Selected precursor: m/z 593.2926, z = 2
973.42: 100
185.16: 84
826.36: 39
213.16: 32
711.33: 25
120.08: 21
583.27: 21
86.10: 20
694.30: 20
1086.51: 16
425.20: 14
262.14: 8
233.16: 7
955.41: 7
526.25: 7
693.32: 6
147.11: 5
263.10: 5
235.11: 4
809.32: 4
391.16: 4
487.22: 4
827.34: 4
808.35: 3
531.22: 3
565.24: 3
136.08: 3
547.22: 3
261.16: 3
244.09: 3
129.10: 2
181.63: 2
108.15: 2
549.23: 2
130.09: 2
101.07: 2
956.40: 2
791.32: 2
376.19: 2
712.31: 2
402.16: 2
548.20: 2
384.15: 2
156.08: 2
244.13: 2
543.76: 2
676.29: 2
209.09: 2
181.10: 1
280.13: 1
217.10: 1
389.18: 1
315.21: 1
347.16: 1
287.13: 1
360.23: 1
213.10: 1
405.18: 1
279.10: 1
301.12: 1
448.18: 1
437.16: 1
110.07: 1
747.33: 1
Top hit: VLFDQGTYDK
Assignment confidence: 99%
Also possible: n/a
Mods: none
Molecular formula: C54H80N12O18
Calculated mass: 1184.5714 Da
Precursor error: -0.6 ppm
Share of listed intensity explained: 92%
Backbone bonds with an ion: 9 of 9
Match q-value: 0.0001
Measured neutral mass: 1184.571 Da
Cleavage: one end was not made by the enzyme
Order taken from the database: none
Peak annotations: 973.42 y8 | 185.16 a2 | 826.36 y7 | 213.16 b2 | 711.33 y6 | 120.08 Imm-F | 583.27 y5 | 86.10 Imm-L/I | 694.30 y6-NH3 | 1086.51 y9 | 425.20 y3 | 262.14 y2 | 233.16 internal-LF-CO | 955.41 y8-H2O | 526.25 y4 | 693.32 y6-H2O | 147.11 y1 | 263.10 internal-FD | 235.11 internal-FD-CO | 809.32 y7-NH3 | 391.16 internal-FDQ | 487.22 y8^2 | 808.35 y7-H2O | 136.08 Imm-Y | 261.16 internal-LF | 244.09 internal-DQ | 129.10 y1-H2O | 130.09 y1-NH3 | 101.07 Imm-Q | 956.40 y8-NH3 | 376.19 internal-LFD | 402.16 internal-DQGT | 244.13 y2-H2O | 543.76 y9^2 | 347.16 y6-H2O^2 | 287.13 internal-QGT | 360.23 b3 | 279.10 internal-YD | 301.12 internal-DQG | 448.18 internal-FDQG | 437.16 internal-GTYD

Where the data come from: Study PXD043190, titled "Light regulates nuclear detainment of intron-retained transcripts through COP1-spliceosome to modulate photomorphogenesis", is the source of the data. The sample was obtained from Arabidopsis thaliana. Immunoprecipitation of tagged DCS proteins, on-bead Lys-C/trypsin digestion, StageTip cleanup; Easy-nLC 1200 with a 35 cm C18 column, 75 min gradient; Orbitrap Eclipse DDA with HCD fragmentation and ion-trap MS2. Sample conditions: genotype: DCS1 overexpression (YFP tag); treatment: immunoprecipitation bait DCS1 (YFP tag). Proteolysis: trypsin. Tandem mass spectra were obtained by HCD.